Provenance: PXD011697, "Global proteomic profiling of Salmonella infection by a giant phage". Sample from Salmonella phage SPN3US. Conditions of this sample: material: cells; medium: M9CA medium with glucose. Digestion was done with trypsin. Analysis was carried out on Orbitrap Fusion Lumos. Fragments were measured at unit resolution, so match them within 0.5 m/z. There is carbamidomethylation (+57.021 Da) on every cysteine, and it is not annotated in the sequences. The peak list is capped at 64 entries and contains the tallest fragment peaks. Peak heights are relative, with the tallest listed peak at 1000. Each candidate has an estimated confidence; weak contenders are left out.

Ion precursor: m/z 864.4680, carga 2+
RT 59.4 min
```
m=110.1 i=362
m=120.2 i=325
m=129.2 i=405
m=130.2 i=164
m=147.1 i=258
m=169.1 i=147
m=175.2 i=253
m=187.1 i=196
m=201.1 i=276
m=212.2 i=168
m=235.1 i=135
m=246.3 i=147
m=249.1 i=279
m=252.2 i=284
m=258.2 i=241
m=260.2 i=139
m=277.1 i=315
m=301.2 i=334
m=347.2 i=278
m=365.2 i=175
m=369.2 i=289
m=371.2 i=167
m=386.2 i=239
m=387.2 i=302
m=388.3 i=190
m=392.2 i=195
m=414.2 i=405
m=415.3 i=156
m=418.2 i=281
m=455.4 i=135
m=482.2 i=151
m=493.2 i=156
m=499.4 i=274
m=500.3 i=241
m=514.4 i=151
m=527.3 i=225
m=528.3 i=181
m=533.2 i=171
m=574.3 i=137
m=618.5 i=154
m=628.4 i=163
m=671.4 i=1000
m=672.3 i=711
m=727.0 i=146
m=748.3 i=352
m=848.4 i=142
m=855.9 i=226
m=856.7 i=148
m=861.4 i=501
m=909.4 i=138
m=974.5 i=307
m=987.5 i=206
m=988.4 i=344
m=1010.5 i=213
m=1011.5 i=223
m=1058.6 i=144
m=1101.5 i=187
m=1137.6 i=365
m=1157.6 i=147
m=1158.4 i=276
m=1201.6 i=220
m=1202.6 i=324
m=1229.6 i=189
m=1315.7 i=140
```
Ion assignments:
169.1	b2-NH3
175.2	y1
246.3	y2
301.2	b3
386.2	a4
414.2	b4
415.3	b4 isotope
455.4	y4-H2O
499.4	a5
527.3	b5
574.3	y5
628.4	b6
671.4	y6
987.5	y9
1137.6	b11-NH3
1201.6	y11
Likeliest peptide: KGDIITLSNDPTNLAR, confident, 99%
Modified residues: none
Chemical formula: C73H126N22O26
Calculated monoisotopic mass: 1726.9214 Da
Mass error: +0.0 ppm
Bond coverage: 9 of 15
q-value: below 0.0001